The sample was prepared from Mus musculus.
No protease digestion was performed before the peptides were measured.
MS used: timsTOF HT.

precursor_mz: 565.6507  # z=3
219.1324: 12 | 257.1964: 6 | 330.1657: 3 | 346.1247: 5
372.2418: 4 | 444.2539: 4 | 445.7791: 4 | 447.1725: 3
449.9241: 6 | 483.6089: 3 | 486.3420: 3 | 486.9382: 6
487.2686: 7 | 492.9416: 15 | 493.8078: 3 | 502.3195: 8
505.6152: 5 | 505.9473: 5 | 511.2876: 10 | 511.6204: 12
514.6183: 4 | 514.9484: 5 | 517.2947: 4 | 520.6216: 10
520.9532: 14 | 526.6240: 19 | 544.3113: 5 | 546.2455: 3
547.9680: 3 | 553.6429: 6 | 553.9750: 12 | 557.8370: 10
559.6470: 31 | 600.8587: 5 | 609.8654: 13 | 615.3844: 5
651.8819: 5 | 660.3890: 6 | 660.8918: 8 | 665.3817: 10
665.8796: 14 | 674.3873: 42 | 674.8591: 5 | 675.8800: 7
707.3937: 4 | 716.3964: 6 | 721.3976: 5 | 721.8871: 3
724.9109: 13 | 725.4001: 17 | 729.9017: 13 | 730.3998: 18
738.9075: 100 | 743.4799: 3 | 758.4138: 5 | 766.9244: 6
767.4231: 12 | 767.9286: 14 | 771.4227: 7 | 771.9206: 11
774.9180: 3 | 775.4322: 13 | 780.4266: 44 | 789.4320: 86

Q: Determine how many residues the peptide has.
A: The peptide has 14 residues.

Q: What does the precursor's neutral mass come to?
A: (m/z − 1.00728) × 3 = 1693.930 Da.

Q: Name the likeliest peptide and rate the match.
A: KKTKEKFLQSEETV, 0.99

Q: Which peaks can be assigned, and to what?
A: {"y2": 219.13, "b2": 257.20, "y3-18": 330.17, "SEE internal": 346.12, "b6^2": 372.24, "b7^2": 445.78, "SEET internal": 447.17, "b4": 486.34, "b8-17^2": 493.81, "b8^2": 502.32, "y5-18": 546.25, "b9-17^2": 557.84, "precursor-18^3": 559.65, "b10-18^2": 600.86, "b10^2": 609.87, "b5": 615.38, "b11-18^2": 665.38, "b11-17^2": 665.88, "b11^2": 674.39, "b12-18^2": 729.90, "b12-17^2": 730.40, "b12^2": 738.91, "b6": 743.48, "y13-18^2": 774.92, "b13-18^2": 780.43, "b13^2": 789.43}